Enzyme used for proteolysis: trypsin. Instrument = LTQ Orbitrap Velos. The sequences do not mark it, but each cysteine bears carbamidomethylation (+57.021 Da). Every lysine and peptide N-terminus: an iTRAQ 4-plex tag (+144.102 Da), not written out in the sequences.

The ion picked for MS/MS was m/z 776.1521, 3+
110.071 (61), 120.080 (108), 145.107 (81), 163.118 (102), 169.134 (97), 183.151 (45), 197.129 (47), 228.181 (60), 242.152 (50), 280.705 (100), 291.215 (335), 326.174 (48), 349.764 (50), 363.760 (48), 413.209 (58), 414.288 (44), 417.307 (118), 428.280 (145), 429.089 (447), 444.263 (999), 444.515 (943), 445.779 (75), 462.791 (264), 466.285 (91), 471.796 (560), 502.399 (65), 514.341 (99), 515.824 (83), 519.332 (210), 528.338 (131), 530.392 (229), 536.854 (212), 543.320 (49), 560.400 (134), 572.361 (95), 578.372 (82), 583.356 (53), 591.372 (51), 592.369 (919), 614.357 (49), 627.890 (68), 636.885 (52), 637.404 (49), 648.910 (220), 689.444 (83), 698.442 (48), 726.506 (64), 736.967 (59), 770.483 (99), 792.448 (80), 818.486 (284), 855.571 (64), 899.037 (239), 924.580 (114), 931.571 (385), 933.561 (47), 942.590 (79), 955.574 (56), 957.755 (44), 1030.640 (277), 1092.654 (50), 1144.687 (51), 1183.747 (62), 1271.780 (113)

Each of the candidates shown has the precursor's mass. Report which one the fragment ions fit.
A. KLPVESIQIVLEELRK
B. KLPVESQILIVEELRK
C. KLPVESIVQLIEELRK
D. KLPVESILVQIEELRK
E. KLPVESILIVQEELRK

Answer: A
Matched b and y ion counts: 24 for A, 21 for B, 20 for C, 20 for D and 17 for E.

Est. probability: 0.99
Peaks accounted for:
145.107	whole tag
169.134	int PV-28
197.129	int PV
242.152	int IQ
280.705	y3^2
291.215	y1
326.174	int PVE
363.760	b4^2
413.209	int PVES
417.307	b1
428.280	b5^2
462.791	b6-18^2
466.285	y6^2
471.796	b6^2
502.399	a2
515.824	y7^2
519.332	b7-18^2
528.338	b7^2
530.392	b2
560.400	y3
572.361	y8^2
583.356	b8-18^2
592.369	b8^2
627.890	y9-17^2
648.910	b9^2
689.444	y4
698.442	b10^2
726.506	b4
770.483	p-17^3
818.486	y5
899.037	y14^2
924.580	b6-18
931.571	y6
942.590	b6
955.574	y15^2
1030.640	y7
1271.780	y9